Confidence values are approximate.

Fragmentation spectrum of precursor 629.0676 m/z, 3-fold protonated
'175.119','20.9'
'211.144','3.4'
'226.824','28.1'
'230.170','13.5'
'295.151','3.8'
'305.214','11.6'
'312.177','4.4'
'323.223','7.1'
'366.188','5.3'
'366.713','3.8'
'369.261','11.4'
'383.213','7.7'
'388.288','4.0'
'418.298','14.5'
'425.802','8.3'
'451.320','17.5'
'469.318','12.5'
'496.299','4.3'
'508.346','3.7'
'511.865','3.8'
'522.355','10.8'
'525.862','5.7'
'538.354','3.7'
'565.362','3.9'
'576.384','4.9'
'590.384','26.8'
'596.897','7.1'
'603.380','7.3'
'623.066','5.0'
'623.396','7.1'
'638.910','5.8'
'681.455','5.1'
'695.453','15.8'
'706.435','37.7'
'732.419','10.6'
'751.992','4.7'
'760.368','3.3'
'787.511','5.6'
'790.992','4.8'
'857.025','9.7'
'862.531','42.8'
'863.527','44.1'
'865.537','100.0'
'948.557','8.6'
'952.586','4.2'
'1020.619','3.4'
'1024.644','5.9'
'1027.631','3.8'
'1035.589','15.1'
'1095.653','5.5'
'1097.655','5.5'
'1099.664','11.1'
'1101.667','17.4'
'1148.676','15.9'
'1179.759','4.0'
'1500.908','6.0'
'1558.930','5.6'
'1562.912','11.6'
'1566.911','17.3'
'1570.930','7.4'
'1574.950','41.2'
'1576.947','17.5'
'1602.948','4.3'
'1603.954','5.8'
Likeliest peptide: [TMTpro]-K[TMTpro]LSLEPLIAHR, 99%
Formula: C74[13C]14H151N19[15N]4O21; Monoisotopic mass: 1884.1806 Da; Cleavages seen: 10 of 10; Precursor neutral mass: 1884.181 Da
Peaks accounted for: 706.435 is y6 | 590.384 is b5^2 | 175.119 is y1 | 1148.676 is y10 | 695.453 is b7^2 | 1035.589 is y9 | 469.318 is b3^2 | 305.214 is cleaved tag | 369.261 is b1^2 | 948.557 is y8 | 425.802 is b2^2 | 383.213 is y3 | 623.396 is precursor-17^3 | 638.910 is b6^2 | 525.862 is b4^2 | 787.511 is b9^2 | 366.188 is y3-17 | 623.066 is precursor-18^3 | 751.992 is b8^2 | 312.177 is y2 | 496.299 is y4 | 1179.759 is b5 | 295.151 is y2-17

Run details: The peptides come from proteins digested with trypsin. MS/MS acquired on Orbitrap Fusion Lumos.